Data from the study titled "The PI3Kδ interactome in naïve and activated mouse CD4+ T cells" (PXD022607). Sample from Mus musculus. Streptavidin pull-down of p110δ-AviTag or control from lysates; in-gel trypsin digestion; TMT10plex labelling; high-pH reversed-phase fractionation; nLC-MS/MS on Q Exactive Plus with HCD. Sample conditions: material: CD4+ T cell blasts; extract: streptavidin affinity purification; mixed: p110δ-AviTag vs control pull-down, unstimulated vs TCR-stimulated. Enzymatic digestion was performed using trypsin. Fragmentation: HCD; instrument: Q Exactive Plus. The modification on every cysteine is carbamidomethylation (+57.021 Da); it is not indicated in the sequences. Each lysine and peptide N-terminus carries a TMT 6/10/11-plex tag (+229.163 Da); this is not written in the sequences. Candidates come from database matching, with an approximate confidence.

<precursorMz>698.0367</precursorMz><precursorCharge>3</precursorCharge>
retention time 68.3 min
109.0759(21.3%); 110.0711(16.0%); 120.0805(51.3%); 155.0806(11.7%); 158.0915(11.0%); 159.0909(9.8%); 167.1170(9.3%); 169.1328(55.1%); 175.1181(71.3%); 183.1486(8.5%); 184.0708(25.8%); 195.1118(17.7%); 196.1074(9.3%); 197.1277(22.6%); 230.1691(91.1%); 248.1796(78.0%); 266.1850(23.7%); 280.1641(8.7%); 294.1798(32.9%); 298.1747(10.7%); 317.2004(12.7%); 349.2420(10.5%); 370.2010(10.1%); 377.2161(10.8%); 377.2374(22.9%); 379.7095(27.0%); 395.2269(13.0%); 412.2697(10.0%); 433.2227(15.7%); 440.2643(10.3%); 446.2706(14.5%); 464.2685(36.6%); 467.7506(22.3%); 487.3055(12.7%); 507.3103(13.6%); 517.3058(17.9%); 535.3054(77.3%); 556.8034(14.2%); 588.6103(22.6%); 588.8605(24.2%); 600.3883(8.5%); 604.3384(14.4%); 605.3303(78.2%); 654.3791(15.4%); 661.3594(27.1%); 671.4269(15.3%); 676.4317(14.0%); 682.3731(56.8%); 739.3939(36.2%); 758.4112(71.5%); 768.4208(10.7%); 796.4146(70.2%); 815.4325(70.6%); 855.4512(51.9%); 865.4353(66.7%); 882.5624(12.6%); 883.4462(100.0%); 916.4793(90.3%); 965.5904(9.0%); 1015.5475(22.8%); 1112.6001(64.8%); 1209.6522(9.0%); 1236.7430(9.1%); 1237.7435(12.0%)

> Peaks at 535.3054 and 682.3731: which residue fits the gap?
The two peaks differ by 147.0677; this matches phenylalanine (F), residue mass 147.0684.

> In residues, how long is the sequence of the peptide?
The peptide has 20 residues.

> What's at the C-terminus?
Arginine, symbol R.

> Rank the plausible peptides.
FSAFGGSPPVTGPGSASALR
Reliability: secure

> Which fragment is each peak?
883.4462: b7, 230.1691: tag ion, 916.4793: y10, 605.3303: y13^2, 535.3054: b3, 758.4112: y8, 175.1181: y1, 815.4325: y9, 796.4146: b6, 865.4353: b7-H2O, 1112.6001: y12, 682.3731: b4, 169.1328: int(PV-CO), 855.4512: a7, 120.0805: immonium F, 464.2685: b2, 739.3939: b5, 294.1798: int(PPV), 661.3594: y7, 379.7095: y8^2, 377.2374: b1, 1015.5475: y11, 197.1277: int(PV), 517.3058: y5, 195.1118: int(PP), 654.3791: a4, 446.2706: y4, 604.3384: y6, 556.8034: y12^2, 507.3103: a3, 395.2269: int(PPVT), 155.0806: int(GP), 158.0915: y1-NH3, 768.4208: a6, 298.1747: int(PVT), 349.2420: a1, 167.1170: int(PP-CO), 1209.6522: y13, 280.1641: int(PVT-H2O)

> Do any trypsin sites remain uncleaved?
None.